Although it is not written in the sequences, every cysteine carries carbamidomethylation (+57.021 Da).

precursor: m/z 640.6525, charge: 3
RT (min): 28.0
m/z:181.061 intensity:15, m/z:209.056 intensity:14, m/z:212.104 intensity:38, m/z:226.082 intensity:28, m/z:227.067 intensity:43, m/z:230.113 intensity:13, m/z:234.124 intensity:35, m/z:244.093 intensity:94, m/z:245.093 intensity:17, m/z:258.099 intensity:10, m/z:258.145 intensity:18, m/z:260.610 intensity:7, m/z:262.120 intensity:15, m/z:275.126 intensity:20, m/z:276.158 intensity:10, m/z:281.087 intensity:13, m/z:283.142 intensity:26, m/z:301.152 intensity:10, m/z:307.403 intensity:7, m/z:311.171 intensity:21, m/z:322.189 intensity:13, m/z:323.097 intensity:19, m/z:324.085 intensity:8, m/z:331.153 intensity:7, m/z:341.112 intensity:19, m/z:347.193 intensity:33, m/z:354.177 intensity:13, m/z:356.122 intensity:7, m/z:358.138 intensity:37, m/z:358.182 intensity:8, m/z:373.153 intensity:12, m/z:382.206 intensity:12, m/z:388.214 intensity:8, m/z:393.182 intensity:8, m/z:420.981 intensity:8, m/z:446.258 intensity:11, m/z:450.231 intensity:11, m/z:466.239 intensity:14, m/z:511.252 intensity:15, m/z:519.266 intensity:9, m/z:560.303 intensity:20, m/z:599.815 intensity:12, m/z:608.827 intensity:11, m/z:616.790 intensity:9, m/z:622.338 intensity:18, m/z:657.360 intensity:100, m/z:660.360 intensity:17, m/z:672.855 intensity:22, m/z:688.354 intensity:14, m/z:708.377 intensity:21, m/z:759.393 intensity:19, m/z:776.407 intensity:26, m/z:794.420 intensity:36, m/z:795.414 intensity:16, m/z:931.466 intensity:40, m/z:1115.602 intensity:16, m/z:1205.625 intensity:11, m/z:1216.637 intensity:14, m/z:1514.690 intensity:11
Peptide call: DQNFAGATAIHHPNVAEK (prob. 0.99)
Chemical formula: C83H126N26O27
Precursor error: +3.7 ppm
Share of listed intensity explained: 70%
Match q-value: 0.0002
From protein: Lysyl endopeptidase (Q7M135)
Protein positions: 138-155
Neutral mass: 1918.936 Da
Stretches of unproven order: D1-Q2, G6-A7, A9-I10, E17-K18
Marked peaks: internal PN = 212.104, b2-H2O = 226.082, b2-NH3 = 227.067, internal GAT = 230.113, internal NF-CO = 234.124, b2 = 244.093, y2-H2O = 258.145, internal NF = 262.120, internal HH = 275.126, y2 = 276.158, internal AGAT = 301.152, internal PNV = 311.171, internal AIH = 322.189, b3-NH3 = 341.112, y3 = 347.193, b3 = 358.138, internal PNVA = 382.206, y4 = 446.258, y8++ = 466.239, internal PNVAE = 511.252, y5 = 560.303, y11-H2O++ = 599.815, y11++ = 608.827, y6 = 657.360, y13++ = 672.855, y14++ = 708.377, y7-H2O = 776.407, y7 = 794.420, y8 = 931.466, y10 = 1115.602, y11 = 1216.637

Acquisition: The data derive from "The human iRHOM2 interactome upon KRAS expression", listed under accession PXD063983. Sample species: Homo sapiens. The sample: material: cells (anti-HA immunoprecipitate); genotype: HA-iRhom2 wild type; treatment: GFP control; medium: DMEM high glucose with 10% FBS; extract: anti-HA pull-down, on-bead tryptic digest. The protein sample was treated with trypsin for digestion. The spectra come from Q Exactive, and fragmentation was by HCD.